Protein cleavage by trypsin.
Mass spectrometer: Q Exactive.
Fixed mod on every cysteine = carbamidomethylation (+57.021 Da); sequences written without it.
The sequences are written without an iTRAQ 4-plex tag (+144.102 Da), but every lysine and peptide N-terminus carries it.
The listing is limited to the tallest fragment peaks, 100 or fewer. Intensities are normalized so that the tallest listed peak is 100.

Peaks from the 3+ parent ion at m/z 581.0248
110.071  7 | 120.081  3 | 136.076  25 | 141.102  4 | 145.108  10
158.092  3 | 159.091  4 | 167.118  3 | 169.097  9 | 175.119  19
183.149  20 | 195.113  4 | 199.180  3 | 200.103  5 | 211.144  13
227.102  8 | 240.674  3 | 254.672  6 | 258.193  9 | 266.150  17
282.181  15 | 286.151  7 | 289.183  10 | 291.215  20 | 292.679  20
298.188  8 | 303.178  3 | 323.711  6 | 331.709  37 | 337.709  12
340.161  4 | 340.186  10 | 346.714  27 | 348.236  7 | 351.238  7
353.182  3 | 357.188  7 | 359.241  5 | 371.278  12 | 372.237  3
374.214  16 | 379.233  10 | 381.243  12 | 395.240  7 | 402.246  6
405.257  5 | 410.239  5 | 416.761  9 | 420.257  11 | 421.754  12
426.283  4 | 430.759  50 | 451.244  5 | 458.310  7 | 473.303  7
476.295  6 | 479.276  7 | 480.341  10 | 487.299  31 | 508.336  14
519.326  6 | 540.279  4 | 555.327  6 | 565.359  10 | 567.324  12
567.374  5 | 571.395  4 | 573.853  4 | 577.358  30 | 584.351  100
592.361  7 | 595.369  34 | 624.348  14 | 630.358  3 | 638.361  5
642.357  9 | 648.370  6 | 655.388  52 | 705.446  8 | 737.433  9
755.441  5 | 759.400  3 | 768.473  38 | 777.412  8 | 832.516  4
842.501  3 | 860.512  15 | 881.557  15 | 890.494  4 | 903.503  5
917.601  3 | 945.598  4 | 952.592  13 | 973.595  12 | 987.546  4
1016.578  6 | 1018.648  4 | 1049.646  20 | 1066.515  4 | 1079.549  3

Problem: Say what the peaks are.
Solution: 175.119 y1 +R, 303.178 y2 +Q, 374.214 y3 +A, 487.299 y4 +L, 584.351 y5 +P, 292.679 y5++, 655.388 y6 +A, 768.473 y7 +L, 881.557 y8 +L, 952.592 y9 +A, 1049.646 y10 +P, 573.853 y11++ +P, 258.193 b1 +L, 371.278 b2 +L, 508.336 b3 +H, 254.672 b3++, 595.369 b4 +S, 298.188 b4++, 346.714 b5++ +P, 395.240 b6++ +P, 860.512 b7 +A, 430.759 b7++, 973.595 b8 +L, 158.092 y1-NH3, 286.151 y2-NH3, 357.188 y3-NH3, 567.324 y5-NH3, 638.361 y6-NH3, 577.358 b4-H2O, 289.183 b4-H2O++, 337.709 b5-H2O++, 842.501 b7-H2O, 421.754 b7-H2O++, 480.341 a3, 567.374 a4, 832.516 a7, 945.598 a8, 141.102 internal-PA-CO, 167.118 internal-PP-CO, 169.097 internal-PA, 183.149 internal-PL-CO, 195.113 internal-PP, 200.103 internal-AQ, 211.144 internal-PL, 266.150 internal-PPA, 282.181 internal-PAL, 353.182 internal-SPPA, 379.233 internal-PPAL, 410.239 internal-PLAQ, 110.071 immonium H, 145.108 cleaved tag

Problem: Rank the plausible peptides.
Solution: LLHSPPALLAPLAQR (prob. 99%)

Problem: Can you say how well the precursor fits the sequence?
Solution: The expected m/z is 581.0250, making the error -0.4 ppm.

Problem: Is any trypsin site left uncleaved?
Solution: There are none.

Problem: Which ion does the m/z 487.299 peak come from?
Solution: What appears at m/z 487.299 is y4, namely the last 4 residues (LAQR), charge 1+.